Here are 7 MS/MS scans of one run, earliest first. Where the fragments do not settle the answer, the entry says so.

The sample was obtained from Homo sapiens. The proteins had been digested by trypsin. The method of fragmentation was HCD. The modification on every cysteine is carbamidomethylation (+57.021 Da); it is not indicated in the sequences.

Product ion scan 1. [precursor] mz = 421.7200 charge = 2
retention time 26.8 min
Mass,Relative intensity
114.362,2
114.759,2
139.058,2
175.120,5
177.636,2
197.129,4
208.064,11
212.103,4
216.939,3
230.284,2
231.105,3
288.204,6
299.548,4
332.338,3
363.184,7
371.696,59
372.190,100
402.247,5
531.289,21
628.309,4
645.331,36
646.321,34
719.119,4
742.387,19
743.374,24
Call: VPN(+0.98)ENIR, probability 0.85
PTMs: deamidation on N3; Intensity explained: 57%; Observed mass: 841.425 Da; Residues whose order the peaks leave open: none
Fragment matches:
m/z 175.120: y1
m/z 197.129: b2
m/z 288.204: y2
m/z 363.184: y6-H2O++
m/z 372.190: y6++
m/z 402.247: y3
m/z 531.289: y4
m/z 628.309: y5-H2O
m/z 646.321: y5
m/z 743.374: y6

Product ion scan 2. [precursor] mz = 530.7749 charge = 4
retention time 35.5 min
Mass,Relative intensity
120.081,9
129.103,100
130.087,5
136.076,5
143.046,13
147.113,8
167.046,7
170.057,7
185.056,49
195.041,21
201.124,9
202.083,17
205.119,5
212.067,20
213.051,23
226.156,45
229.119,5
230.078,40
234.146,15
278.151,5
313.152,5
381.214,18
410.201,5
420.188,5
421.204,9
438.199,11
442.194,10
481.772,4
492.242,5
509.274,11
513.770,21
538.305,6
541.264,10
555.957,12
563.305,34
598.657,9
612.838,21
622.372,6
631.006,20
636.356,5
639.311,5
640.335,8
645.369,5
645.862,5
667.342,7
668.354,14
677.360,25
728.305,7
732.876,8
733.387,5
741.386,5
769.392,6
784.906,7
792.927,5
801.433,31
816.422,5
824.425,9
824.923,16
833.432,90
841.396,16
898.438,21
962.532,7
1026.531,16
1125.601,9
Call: DNPKPSQEVVKEM(+15.99)IQFSK, probability 0.99
PTMs: oxidation on M13; Intensity explained: 80%; Observed mass: 2119.070 Da; Residues whose order the peaks leave open: D1-N2, M13-I14
Fragment matches:
m/z 120.081: imm(F)
m/z 129.103: y1-H2O
m/z 130.087: y1-NH3
m/z 147.113: y1
m/z 201.124: internal EV-CO
m/z 202.083: a2
m/z 212.067: b2-H2O
m/z 213.051: b2-NH3
m/z 226.156: internal PK
m/z 229.119: internal EV
m/z 230.078: b2
m/z 234.146: y2
m/z 313.152: internal PSQ
m/z 381.214: y3
m/z 438.199: b4-NH3
m/z 442.194: internal PSQE
m/z 481.772: y8-CH4SO++
m/z 492.242: y4-NH3
m/z 509.274: y4
m/z 513.770: y8++
m/z 541.264: internal PSQEV
m/z 555.957: y14+++
m/z 563.305: y9++
m/z 598.657: y15+++
m/z 612.838: y10++
m/z 631.006: y16+++
m/z 639.311: b6
m/z 640.335: internal PSQEVV
m/z 667.342: b12-H2O++
m/z 668.354: y11-H2O++
m/z 677.360: y11++
m/z 732.876: y12-NH3++
m/z 741.386: y12++
m/z 769.392: y6
m/z 784.906: y13++
m/z 801.433: y14-CH4SO++
m/z 824.425: y14-H2O++
m/z 824.923: y14-NH3++
m/z 833.432: y14++
m/z 898.438: y7
m/z 962.532: y8-CH4SO
m/z 1026.531: y8
m/z 1125.601: y9

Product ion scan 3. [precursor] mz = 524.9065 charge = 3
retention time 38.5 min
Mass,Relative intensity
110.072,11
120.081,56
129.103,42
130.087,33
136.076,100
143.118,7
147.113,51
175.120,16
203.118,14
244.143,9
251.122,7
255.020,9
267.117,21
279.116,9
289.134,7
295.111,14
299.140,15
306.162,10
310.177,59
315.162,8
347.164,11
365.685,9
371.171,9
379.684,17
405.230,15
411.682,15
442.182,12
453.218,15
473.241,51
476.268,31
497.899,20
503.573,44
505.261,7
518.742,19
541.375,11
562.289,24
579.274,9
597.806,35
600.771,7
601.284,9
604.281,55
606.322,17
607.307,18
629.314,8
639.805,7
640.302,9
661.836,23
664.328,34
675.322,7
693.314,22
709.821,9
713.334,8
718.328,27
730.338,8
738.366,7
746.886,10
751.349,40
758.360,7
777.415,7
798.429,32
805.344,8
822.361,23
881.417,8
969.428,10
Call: M(+15.99)FRQNEFMYYK, probability 0.99
PTMs: oxidation on M1; Intensity explained: 57%; Observed mass: 1571.698 Da; Residues whose order the peaks leave open: R3-Q4
Fragment matches:
m/z 120.081: imm(F)
m/z 129.103: y1-H2O
m/z 130.087: y1-NH3
m/z 136.076: imm(Y)
m/z 147.113: y1
m/z 251.122: internal FM-CO
m/z 267.117: a2
m/z 279.116: internal FM
m/z 295.111: b2
m/z 310.177: y2
m/z 347.164: b5++
m/z 411.682: b6++
m/z 442.182: internal FMY
m/z 473.241: y3
m/z 503.573: p-CH4SO+++
m/z 579.274: b4
m/z 604.281: y4
m/z 629.314: b5-CH4SO
m/z 639.805: y9++
m/z 640.302: y9++ 13C
m/z 693.314: b5
m/z 713.334: y10++
m/z 751.349: y5
m/z 758.360: b6-CH4SO
m/z 805.344: b6-NH3
m/z 822.361: b6
m/z 969.428: b7

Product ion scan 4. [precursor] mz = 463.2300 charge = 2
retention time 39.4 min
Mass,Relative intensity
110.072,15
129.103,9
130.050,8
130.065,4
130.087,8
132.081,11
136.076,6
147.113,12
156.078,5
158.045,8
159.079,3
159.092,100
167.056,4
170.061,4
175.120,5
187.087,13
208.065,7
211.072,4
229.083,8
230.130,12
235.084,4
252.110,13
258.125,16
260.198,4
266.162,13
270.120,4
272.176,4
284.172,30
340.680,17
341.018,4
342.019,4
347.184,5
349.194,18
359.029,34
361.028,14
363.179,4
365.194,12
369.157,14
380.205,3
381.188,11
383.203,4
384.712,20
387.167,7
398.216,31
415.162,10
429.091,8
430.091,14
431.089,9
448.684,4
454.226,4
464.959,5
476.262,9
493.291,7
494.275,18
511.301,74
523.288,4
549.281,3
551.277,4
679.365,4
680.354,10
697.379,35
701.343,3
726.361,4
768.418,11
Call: (+42.01)-DAWLNHK, probability 0.99
PTMs: acetylation on the N-terminus; Intensity explained: 71%; Observed mass: 924.445 Da; Residues whose order the peaks leave open: none
Fragment matches:
m/z 110.072: imm(H)
m/z 129.103: y1-H2O
m/z 130.050: a1
m/z 130.087: y1-NH3
m/z 147.113: y1
m/z 158.045: b1
m/z 159.092: imm(W)
m/z 211.072: b2-H2O
m/z 229.083: b2
m/z 230.130: internal AW-CO
m/z 252.110: internal NH
m/z 258.125: internal AW
m/z 266.162: y2-H2O
m/z 284.172: y2
m/z 340.680: y5-NH3++
m/z 349.194: y5++
m/z 365.194: internal LNH
m/z 380.205: y3-H2O
m/z 381.188: y3-NH3
m/z 384.712: y6++
m/z 387.167: a3
m/z 398.216: y3
m/z 415.162: b3
m/z 454.226: p-H2O++
m/z 493.291: y4-H2O
m/z 494.275: y4-NH3
m/z 511.301: y4
m/z 551.277: internal WLNH
m/z 680.354: y5-NH3
m/z 697.379: y5
m/z 768.418: y6

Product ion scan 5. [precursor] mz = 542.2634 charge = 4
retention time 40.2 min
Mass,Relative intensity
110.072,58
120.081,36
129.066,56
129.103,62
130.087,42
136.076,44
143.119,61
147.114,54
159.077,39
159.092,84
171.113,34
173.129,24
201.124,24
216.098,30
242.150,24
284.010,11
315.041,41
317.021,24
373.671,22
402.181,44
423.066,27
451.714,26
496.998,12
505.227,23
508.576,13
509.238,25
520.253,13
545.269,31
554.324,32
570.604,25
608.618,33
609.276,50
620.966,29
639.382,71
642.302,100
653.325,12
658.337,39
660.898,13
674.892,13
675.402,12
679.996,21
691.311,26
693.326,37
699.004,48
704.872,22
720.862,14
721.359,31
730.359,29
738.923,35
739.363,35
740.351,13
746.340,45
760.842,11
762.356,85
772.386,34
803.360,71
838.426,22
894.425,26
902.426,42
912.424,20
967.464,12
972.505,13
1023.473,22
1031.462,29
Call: AGLTNWHAGN(+0.98)IEVGHGMICK, probability 0.65; else AGLTN(+0.98)WHAGNIEVGHGMICK, probability 0.25
These differ only in where the modification sits.
Observed mass: 2165.024 Da
Fragment matches (top candidate):
m/z 110.072: imm(H)
m/z 129.066: b2
m/z 129.103: y1-H2O
m/z 130.087: y1-NH3
m/z 147.114: y1
m/z 159.092: imm(W)
m/z 242.150: b3
m/z 402.181: internal TNW
m/z 508.576: y14+++
m/z 520.253: b15+++
m/z 570.604: y15+++
m/z 608.618: y16+++
m/z 642.302: y17+++
m/z 679.996: y18+++
m/z 699.004: y19+++
m/z 762.356: y14++
m/z 912.424: y16++
m/z 1023.473: b10

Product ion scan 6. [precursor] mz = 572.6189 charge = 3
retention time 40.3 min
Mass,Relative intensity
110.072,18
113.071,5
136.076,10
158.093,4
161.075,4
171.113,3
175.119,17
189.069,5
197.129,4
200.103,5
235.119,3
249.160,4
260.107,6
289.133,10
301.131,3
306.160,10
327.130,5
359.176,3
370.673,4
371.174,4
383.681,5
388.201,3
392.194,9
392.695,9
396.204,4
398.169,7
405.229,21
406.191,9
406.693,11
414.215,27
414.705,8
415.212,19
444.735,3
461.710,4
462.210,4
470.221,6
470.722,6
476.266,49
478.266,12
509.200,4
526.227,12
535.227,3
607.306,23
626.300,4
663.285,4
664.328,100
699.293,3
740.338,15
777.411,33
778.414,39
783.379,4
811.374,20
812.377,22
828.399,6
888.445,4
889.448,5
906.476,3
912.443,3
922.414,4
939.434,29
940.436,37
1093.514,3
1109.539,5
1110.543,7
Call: LYHPN(+0.98)NAQLGMAVMR, probability 0.80; else LYHPNN(+0.98)AQLGMAVMR, probability 0.20
These differ only in where the modification sits.
Observed mass: 1714.835 Da
Fragment matches (top candidate):
m/z 110.072: imm(H)
m/z 136.076: imm(Y)
m/z 158.093: y1-NH3
m/z 161.075: internal GM-CO
m/z 171.113: internal LG
m/z 175.119: y1
m/z 189.069: internal GM
m/z 200.103: internal AQ
m/z 235.119: internal HP
m/z 249.160: a2
m/z 260.107: internal GMA
m/z 289.133: y2-NH3
m/z 301.131: internal YH
m/z 306.160: y2
m/z 327.130: internal PN(+0.98)N
m/z 359.176: internal GMAV
m/z 370.673: b6++
m/z 388.201: y3-NH3
m/z 396.204: b3-H2O
m/z 398.169: internal PN(+0.98)NA
m/z 405.229: y3
m/z 406.191: b7++
m/z 414.215: b3
m/z 461.710: b8-NH3++
m/z 462.210: b8-NH3++ 13C
m/z 470.221: b8++
m/z 470.722: b8++ 13C
m/z 476.266: y4
m/z 526.227: internal PN(+0.98)NAQ
m/z 607.306: y5
m/z 626.300: b5
m/z 664.328: y6
m/z 740.338: b6
m/z 777.411: y7
m/z 783.379: a7
m/z 811.374: b7
m/z 888.445: y8-NH3
m/z 922.414: b8-NH3
m/z 939.434: b8
m/z 1109.539: b10

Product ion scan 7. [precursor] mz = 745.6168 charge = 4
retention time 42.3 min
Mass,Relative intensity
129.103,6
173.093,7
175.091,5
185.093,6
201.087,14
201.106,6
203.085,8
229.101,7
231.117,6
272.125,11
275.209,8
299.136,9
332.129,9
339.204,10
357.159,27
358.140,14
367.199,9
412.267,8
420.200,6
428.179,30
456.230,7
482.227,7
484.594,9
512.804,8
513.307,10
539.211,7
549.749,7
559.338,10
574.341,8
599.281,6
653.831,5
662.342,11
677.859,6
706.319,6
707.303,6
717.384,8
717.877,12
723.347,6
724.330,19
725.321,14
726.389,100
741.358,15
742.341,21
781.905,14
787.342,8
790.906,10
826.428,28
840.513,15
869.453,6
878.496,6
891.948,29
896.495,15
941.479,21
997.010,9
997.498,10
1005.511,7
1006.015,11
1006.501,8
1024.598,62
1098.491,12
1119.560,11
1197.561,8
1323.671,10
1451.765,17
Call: EAALN(+0.98)NQPMQVMAEPSNEPSPALFHKK, probability 0.75; else EAALNNQ(+0.98)PMQVMAEPSNEPSPALFHKK, probability 0.10; else EAALNN(+0.98)QPMQVMAEPSNEPSPALFHKK, probability 0.10
These differ only in where the modification sits.
Observed mass: 2978.438 Da
Fragment matches (top candidate):
m/z 129.103: y1-H2O
m/z 173.093: a2
m/z 175.091: internal MA-CO
m/z 185.093: internal PS
m/z 201.087: b2
m/z 201.106: internal PM-CO
m/z 203.085: internal MA
m/z 229.101: internal PM
m/z 231.117: internal VM
m/z 272.125: b3
m/z 275.209: y2
m/z 299.136: internal PSN
m/z 332.129: internal MAE
m/z 357.159: internal QPM
m/z 367.199: b4-H2O
m/z 412.267: y3
m/z 428.179: internal EPSN
m/z 456.230: internal PMQV
m/z 482.227: b5-H2O
m/z 484.594: y13+++
m/z 512.804: y9++
m/z 513.307: y9++ 13C
m/z 559.338: y4
m/z 677.859: y12++
m/z 717.384: y13-H2O++
m/z 717.877: y13-NH3++
m/z 724.330: b7-H2O
m/z 725.321: b7-NH3
m/z 726.389: y13++
m/z 741.358: p-NH3++++
m/z 742.341: b7
m/z 781.905: y14-H2O++
m/z 790.906: y14++
m/z 826.428: y15++
m/z 840.513: y7
m/z 891.948: y16++
m/z 941.479: y17++
m/z 997.010: y18-NH3++
m/z 1005.511: y18++
m/z 1006.015: y18++ 13C
m/z 1024.598: y9
m/z 1098.491: b10
m/z 1119.560: y20++
m/z 1197.561: b11
m/z 1451.765: y13